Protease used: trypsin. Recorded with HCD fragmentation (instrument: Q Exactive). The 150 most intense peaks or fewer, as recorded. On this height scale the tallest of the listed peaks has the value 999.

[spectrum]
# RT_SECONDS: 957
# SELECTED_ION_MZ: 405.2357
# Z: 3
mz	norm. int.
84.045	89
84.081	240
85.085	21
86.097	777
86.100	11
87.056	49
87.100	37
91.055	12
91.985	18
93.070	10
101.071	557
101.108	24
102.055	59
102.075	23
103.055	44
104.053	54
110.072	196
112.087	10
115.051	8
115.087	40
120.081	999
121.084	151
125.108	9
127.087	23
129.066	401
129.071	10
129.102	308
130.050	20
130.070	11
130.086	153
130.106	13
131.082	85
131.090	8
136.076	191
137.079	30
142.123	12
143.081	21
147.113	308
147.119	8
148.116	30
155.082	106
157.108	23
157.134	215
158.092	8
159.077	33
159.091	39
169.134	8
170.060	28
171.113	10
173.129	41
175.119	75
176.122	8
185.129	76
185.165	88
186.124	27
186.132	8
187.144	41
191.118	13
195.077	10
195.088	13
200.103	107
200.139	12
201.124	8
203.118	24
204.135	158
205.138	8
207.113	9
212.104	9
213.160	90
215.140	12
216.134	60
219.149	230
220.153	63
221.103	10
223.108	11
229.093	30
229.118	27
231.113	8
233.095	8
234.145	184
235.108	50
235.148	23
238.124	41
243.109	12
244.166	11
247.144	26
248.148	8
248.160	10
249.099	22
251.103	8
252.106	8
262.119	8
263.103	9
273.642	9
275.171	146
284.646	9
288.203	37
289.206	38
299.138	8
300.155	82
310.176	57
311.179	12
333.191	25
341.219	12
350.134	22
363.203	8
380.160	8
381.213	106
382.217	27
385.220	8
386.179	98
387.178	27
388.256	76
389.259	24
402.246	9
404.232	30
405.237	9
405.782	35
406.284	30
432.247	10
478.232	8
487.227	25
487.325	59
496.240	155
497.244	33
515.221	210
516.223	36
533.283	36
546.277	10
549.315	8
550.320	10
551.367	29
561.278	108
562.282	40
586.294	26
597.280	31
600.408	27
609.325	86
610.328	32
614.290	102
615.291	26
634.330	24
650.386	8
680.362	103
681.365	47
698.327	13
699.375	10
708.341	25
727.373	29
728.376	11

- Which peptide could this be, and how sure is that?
  RNDEVIVLAGK
ID confidence: almost certain

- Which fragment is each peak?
  84.045 [immonium E-H2O] | 84.081 [immonium K-NH3] | 85.085 [immonium K-NH3+i] | 86.097 [immonium L/I] | 87.056 [immonium N] | 87.100 [immonium L/I+i] | 101.108 [immonium K] | 102.055 [immonium E] | 112.087 [immonium R-NH3] | 129.102 [y1-H2O] | 130.086 [y1-NH3] | 131.090 [y1-NH3+i] | 147.113 [y1] | 148.116 [y1+i] | 186.124 [y2-H2O] | 204.135 [y2] | 205.138 [y2+i] | 244.166 [y5^2] | 275.171 [y3] | 299.138 [b5-NH3^2] | 341.219 [int VLAG] | 386.179 [b3] | 387.178 [b3+i] | 388.256 [y4] | 389.259 [y4+i] | 405.237 [precursor^3] | 487.227 [a4] | 487.325 [y5] | 515.221 [b4] | 516.223 [b4+i] | 586.294 [a5] | 600.408 [y6] | 614.290 [b5] | 615.291 [b5+i] | 699.375 [a6] | 727.373 [b6] | 728.376 [b6+i]